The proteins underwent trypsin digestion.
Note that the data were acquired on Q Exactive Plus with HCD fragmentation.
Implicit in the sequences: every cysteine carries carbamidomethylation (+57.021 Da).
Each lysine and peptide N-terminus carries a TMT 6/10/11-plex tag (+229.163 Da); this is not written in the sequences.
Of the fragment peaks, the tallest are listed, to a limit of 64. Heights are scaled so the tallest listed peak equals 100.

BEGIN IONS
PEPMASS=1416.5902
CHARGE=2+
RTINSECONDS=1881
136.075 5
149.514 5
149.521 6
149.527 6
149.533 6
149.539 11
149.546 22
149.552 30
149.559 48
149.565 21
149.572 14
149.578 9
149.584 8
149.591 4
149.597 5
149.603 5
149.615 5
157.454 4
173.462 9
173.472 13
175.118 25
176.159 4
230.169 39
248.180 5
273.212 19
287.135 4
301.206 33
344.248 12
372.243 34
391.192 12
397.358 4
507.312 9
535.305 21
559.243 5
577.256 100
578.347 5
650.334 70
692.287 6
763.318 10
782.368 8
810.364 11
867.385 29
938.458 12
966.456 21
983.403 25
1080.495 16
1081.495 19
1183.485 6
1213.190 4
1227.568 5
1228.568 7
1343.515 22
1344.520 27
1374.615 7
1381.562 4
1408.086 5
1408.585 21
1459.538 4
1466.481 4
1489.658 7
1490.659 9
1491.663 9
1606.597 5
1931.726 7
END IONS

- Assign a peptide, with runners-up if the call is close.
  1. AAYDCGVNFFDCAEGYADGESER [99%]

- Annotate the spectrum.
  136.08 -> imm. Y, 175.12 -> y1, 230.17 -> intact tag, 273.21 -> a1, 287.14 -> y2-NH3, 301.21 -> b1, 344.25 -> a2, 372.24 -> b2, 391.19 -> y3, 507.31 -> a3, 535.31 -> b3, 559.24 -> y5-H2O, 577.26 -> y5, 650.33 -> b4, 692.29 -> y6, 763.32 -> y7, 782.37 -> a5, 810.36 -> b5, 867.39 -> b6, 938.46 -> a7, 966.46 -> b7, 983.40 -> y9, 1080.50 -> b8, 1081.50 -> b8+i, 1183.49 -> y11, 1227.57 -> b9, 1228.57 -> b9+i, 1343.52 -> y12, 1344.52 -> y12+i, 1489.66 -> b11, 1490.66 -> b11+i, 1491.66 -> b11+2i